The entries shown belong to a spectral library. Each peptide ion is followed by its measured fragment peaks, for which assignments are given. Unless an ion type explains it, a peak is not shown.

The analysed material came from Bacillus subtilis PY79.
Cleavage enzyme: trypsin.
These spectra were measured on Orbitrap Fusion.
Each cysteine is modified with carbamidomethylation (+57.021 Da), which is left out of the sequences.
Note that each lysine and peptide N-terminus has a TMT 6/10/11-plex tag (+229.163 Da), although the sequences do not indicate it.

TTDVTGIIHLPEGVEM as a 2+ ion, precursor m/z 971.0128
-----
110.072 41.0 H immonium;
199.108 8.0 PE-CO internal;
223.156 6.7 IH-CO internal;
227.103 13.9 PE internal;
230.171 39.2 intact tag;
251.151 5.8 IH internal;
261.091 6.7 y2-H2O;
284.125 24.9 PEG internal;
383.194 12.4 PEGV internal;
512.237 6.1 PEGVE internal;
547.294 37.8 b3;
584.334 7.0 b9++;
646.363 16.1 b4;
661.289 7.2 y6;
747.411 13.7 b5;
786.421 8.1 b6-H2O;
804.432 94.2 b6;
889.522 31.1 a7;
917.517 100.0 b7;
1002.606 6.7 a8;
1030.600 75.6 b8;
1167.661 8.8 b9
-----
Confidence: near certain, 99%

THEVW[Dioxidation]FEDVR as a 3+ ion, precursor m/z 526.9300
-----
102.055 18.2 E immonium;
175.120 36.8 y1;
230.171 66.6 intact tag;
274.188 100.0 y2;
440.284 66.0 a2;
468.279 94.9 b2;
569.327 21.5 a3;
597.322 96.5 b3;
665.328 28.8 y5;
668.396 15.4 a4;
696.391 18.9 b4;
866.371 28.0 y6-NH3;
883.398 18.7 y6;
914.458 23.8 b5
-----
Confidence: very likely, 90%